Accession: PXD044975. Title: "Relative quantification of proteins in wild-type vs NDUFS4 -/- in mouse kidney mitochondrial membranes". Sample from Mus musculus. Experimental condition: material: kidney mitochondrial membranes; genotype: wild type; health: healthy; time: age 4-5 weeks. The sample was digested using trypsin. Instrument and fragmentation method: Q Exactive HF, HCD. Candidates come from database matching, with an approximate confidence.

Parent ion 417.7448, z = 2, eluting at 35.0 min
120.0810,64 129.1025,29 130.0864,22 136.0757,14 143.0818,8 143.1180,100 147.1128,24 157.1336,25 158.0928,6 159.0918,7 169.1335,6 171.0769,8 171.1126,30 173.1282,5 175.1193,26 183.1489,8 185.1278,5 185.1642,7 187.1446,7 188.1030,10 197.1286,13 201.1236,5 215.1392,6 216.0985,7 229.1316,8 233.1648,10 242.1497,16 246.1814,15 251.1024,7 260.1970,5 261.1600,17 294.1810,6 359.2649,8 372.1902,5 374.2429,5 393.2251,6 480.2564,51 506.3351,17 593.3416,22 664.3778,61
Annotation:
143.1180: a2
120.0810: imm. F
664.3778: y6
480.2564: y4
171.1126: b2
175.1193: y1
157.1336: int. IA-CO
593.3416: y5
242.1497: b3
229.1316: y2-NH3
393.2251: y3
158.0928: y1-NH3
201.1236: int. IS
185.1278: int. IA
173.1282: int. IS-CO
Call: GIAISFAR
Confidence: confident, 99%
Also possible: none close
Modified residues: none; Precursor error: -1.1 ppm; Bond coverage: 5 of 7; Protein: Peroxisomal bifunctional enzyme (Ehhadh, Q9DBM2); Protein positions: 309-316; Order not fixed by the main ion series: G1-I2, F6-A7